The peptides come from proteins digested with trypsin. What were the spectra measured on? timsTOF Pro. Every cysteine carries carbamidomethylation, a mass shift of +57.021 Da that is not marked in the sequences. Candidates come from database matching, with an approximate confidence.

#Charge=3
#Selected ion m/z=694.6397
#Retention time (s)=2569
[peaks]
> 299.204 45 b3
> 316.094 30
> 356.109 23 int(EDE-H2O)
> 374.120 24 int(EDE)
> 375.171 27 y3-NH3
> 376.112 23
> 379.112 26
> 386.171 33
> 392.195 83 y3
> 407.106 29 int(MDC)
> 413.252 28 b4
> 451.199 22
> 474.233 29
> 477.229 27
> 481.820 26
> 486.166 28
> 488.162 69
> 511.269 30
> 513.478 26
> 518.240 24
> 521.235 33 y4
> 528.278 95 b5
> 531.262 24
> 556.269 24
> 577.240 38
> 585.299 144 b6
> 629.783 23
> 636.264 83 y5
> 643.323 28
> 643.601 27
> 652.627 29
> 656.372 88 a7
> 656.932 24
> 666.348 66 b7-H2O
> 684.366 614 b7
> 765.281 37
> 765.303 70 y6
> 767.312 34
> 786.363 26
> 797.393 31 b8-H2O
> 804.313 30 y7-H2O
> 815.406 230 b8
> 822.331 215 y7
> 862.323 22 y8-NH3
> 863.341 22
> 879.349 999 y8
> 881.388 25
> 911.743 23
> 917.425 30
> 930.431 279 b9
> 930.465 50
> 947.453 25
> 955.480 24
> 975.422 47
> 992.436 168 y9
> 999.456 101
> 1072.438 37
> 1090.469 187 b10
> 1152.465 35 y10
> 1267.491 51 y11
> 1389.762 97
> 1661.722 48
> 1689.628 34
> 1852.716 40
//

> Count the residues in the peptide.
19 residues in total.

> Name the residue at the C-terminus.
Lysine [K].

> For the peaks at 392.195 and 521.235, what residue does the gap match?
Peak-to-peak difference 129.040; matches glutamate (E), residue mass 129.043.

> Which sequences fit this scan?
KAVNDGVMDCLGGEDEMNK
Match confidence: high
Alternatives: none

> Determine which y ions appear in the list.
y3, y4, y5, y6, y7, y8, y9, y10 and y11.

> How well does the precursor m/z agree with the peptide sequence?
The computed m/z is 694.6361; the error is therefore +5.2 ppm.

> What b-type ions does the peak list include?
b3, b4, b5, b6, b7, b8, b9 and b10.

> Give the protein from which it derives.
trypsin (CFI, A0A673W3Y2, Salmo trutta), residues 346 to 364.